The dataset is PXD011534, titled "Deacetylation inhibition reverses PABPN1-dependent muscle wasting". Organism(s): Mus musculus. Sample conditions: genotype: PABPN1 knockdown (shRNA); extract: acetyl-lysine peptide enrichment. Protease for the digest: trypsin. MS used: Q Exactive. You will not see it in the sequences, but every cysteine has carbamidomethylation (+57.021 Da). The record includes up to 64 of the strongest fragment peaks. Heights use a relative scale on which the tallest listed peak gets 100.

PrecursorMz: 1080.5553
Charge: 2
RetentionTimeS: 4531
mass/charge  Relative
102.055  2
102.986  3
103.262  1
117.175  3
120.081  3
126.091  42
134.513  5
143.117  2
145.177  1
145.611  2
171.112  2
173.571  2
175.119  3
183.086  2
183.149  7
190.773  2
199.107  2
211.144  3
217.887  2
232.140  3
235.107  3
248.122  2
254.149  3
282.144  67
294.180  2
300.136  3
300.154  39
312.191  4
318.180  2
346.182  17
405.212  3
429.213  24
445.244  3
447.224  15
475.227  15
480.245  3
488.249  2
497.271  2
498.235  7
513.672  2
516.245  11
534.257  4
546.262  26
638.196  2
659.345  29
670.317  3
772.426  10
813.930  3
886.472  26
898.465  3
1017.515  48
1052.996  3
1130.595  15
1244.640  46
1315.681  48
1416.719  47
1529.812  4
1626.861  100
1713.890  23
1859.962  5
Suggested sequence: EK(+42.01)FSPLTANLMNLLAENGR - 0.99
Modified residues: acetylation on K2 | Precursor mass error: -3.9 ppm | Protein match: ATP synthase peripheral stalk subunit OSCP, mitochondrial (Atp5po, Q9DB20) | Observed mass: 2159.096 Da
Peak assignments:
102.055	a1
120.081	imm. F
126.091	imm. K(ac)-17
143.117	imm. K(ac)
175.119	y1
183.149	internal PL-28
211.144	internal PL
232.140	y2
235.107	internal FS
282.144	b2-18
294.180	internal PLT-18
300.154	b2
312.191	internal PLT
318.180	internal K(+42.01)F
346.182	y3
405.212	internal K(+42.01)FS
429.213	b3-18
445.244	internal FSPL
447.224	b3
475.227	y4
497.271	internal PLTAN
516.245	b4-18
534.257	b4
546.262	y5
659.345	y6
772.426	y7
813.930	y15(2+)
886.472	y8
898.465	b8-18
1017.515	y9
1130.595	y10
1244.640	y11
1315.681	y12
1416.719	y13
1529.812	y14
1626.861	y15
1713.890	y16